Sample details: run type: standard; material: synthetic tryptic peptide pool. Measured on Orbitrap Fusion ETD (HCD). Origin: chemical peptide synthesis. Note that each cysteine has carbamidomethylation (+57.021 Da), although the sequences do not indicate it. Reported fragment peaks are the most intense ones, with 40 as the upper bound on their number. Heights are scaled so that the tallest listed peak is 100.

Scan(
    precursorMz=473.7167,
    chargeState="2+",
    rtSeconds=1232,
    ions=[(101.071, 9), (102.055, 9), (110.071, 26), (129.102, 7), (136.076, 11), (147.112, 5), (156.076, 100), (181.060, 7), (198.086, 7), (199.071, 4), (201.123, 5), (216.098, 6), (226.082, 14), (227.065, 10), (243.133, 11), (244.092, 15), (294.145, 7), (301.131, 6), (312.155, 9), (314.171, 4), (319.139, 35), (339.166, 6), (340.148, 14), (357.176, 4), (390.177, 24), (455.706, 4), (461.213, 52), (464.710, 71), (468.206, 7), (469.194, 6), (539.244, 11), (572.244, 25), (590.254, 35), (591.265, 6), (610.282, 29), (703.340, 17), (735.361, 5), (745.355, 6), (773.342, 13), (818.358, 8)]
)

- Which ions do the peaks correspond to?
  156.076 y1, 319.139 y2, 390.177 y3, 461.213 y4, 590.254 y5, 703.340 y6, 818.358 y7, 244.092 b2, 357.176 b3, 301.131 y2-H2O, 572.244 y5-H2O, 226.082 b2-H2O, 227.065 b2-NH3, 339.166 b3-H2O, 340.148 b3-NH3, 468.206 b4-H2O, 469.194 b4-NH3, 539.244 b5-H2O, 610.282 b6-H2O, 773.342 b7-H2O, 101.071 a1, 216.098 a2, 464.710 precursor-H2O 2+, 243.133 internal LE, 314.171 internal LEA, 102.055 immonium E, 110.071 immonium H, 136.076 immonium Y, 591.265 y5 iso1

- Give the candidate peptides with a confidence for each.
  QDLEAAYH
Assignment confidence: 0.99
Other contenders: n/a

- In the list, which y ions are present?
  y1, y2, y3, y4, y5, y6 and y7.

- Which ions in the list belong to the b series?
  b2 and b3.

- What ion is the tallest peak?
  m/z 156.076: y1, the last residue (H), charge 1+.

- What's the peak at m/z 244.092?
  The m/z 244.092 peak is b2, meaning the first 2 residues (QD), charge 1+.